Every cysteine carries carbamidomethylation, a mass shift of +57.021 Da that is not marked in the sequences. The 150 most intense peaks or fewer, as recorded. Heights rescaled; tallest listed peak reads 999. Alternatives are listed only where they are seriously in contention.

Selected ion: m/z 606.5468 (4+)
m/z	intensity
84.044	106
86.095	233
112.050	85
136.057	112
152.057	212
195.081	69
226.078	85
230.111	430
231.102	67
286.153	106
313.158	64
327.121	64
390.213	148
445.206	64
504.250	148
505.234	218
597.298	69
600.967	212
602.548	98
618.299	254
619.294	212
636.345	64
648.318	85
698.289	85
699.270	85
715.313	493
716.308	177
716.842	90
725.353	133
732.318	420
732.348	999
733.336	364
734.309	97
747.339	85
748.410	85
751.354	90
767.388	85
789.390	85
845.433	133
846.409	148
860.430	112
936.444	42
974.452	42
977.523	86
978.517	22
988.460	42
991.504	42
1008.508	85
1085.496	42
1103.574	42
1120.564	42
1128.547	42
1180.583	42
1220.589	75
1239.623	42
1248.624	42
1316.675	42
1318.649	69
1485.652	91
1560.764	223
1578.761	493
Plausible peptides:
1. TQTQLQQQHLENQINNNSQR picked at isotope +1 (prob. 0.25)
2. TQTQLQQQHLENQ(deam)INNNSQR (prob. 0.25)
3. TQTQLQQQHLEN(deam)QINNNSQR (prob. 0.10)
4. TQTQLQQQHLENQIN(deam)NNSQR (prob. 0.05)
Observed mass: 2422.158 Da (M+1 peak)
Fragment annotation for the first candidate: 732.348 -> y6; 715.313 -> y6-NH3; 230.111 -> b2; 618.299 -> y5; 86.095 -> imm(L/I); 1560.764 -> b13-NH3; 390.213 -> y3; 504.250 -> y4; 845.433 -> y7; 725.353 -> b12²⁺; 286.153 -> y2-NH3; 84.044 -> imm(E-H2O); 716.842 -> b12-NH3²⁺; 789.390 -> b13²⁺; 1318.649 -> b11-NH3; 313.158 -> b3-H2O

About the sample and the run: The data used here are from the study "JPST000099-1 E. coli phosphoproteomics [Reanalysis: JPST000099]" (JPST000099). The analysed material came from Escherichia coli. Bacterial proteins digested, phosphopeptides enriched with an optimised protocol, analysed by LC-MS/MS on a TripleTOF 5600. Recorded for this sample: extract: phosphopeptide enrichment. Peptides were produced with trypsin as the protease. The instrument in this experiment was TripleTOF 5600.